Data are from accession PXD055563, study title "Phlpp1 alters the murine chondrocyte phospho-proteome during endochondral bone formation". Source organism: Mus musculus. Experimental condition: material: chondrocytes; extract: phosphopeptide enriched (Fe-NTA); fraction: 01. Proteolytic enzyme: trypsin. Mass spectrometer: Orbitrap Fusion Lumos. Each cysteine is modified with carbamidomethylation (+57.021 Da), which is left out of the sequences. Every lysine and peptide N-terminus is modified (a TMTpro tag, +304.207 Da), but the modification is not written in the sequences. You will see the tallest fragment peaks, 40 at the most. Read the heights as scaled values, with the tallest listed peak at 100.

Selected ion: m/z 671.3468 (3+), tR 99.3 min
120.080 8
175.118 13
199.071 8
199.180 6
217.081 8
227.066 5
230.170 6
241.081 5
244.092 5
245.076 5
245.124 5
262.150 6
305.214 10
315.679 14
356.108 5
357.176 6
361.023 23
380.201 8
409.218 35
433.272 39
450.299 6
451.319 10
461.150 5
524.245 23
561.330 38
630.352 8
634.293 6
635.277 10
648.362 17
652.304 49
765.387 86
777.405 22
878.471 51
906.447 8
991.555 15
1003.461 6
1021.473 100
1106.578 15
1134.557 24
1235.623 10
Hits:
* QQSEEDLLLQDFSR (99%)
Mods: only the fixed ones
Molecular formula: C80[13C]7H139N21[15N]2O31
Calculated mass: 2011.0183 Da
Share of listed intensity explained: 89%
Backbone bonds with an ion: 13 of 13
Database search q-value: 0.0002
Species: Mus musculus
Residues whose order the peaks leave open: none
Peaks accounted for: 120.080: Imm-F, 175.118: y1, 199.071: int. SE-H2O, 217.081: int. SE, 227.066: int. ED-H2O, 244.092: int. QD, 245.076: int. ED, 245.124: y2-NH3, 262.150: y2, 305.214: cleaved tag, 357.176: int. LQD, 409.218: y3, 433.272: b1, 461.150: int. SEED, 524.245: y4, 561.330: b2, 630.352: b3-H2O, 634.293: y5-H2O, 635.277: y5-NH3, 648.362: b3, 652.304: y5, 765.387: y6, 777.405: b4, 878.471: y7, 906.447: b5, 991.555: y8, 1003.461: b6-H2O, 1021.473: b6, 1106.578: y9, 1134.557: b7, 1235.623: y10